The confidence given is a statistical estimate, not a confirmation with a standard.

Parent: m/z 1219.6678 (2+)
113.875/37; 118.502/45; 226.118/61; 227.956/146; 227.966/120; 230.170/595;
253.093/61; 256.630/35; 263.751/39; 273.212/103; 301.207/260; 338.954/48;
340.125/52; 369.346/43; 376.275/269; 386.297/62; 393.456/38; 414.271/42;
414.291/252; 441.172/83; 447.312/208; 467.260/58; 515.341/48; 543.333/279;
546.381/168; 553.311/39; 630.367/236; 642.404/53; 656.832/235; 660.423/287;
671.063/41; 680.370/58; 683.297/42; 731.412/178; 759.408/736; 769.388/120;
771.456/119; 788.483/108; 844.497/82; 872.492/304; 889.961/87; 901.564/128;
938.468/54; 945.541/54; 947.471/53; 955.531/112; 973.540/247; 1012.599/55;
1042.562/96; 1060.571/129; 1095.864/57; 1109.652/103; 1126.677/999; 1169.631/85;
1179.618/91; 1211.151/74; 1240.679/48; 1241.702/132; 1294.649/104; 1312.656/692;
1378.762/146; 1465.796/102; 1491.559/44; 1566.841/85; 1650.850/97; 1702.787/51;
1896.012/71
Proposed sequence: [+229.1629]-ALESEITSHDPQLQNVAK[+229.1629] [99%]
Precursor mass error: -0.3 ppm
Bonds covered: 16 of 17
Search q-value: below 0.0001
Protein's organism: Drosophila melanogaster
Neutral mass: 2437.321 Da
Stretches of unproven order: P11-Q12
Matched peaks: internal-PQ 226.118, tag ion 230.170, internal-HD 253.093, a1 273.212, b1 301.207, internal-SHD 340.125, y1 376.275, a2 386.297, b2 414.291, internal-TSHD 441.172, y2 447.312, internal-PQLQ 467.260, a3 515.341, b3 543.333, y3 546.381, b4 630.367, b10^2 656.832, y4 660.423, internal-PQLQNV 680.370, a5 731.412, b5 759.408, b12^2 769.388, y5-NH3 771.456, y5 788.483, a6 844.497, b6 872.492, b14^2 889.961, y6 901.564, b15-NH3^2 938.468, a7 945.541, b7-H2O 955.531, b7 973.540, y7-NH3 1012.599, b8-H2O 1042.562, b8 1060.571, y8-NH3 1109.652, y8 1126.677, b9-H2O 1179.618, precursor-NH3^2 1211.151, y9 1241.702, b10-H2O 1294.649, b10 1312.656, y10 1378.762, y11 1465.796, y12 1566.841, b13 1650.850, y15 1896.012

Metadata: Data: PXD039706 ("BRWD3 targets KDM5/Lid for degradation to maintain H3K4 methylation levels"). Sample: Drosophila melanogaster. Sample details: material: embryos; time: 18-24 h after egg laying; extract: anti-HA immunoprecipitation; mixed conditions: BRWD3-HA IP and Oregon-R control IP, 3 replicates each. The enzyme used for digestion was trypsin. The spectra come from Orbitrap Fusion, and fragmentation was by HCD.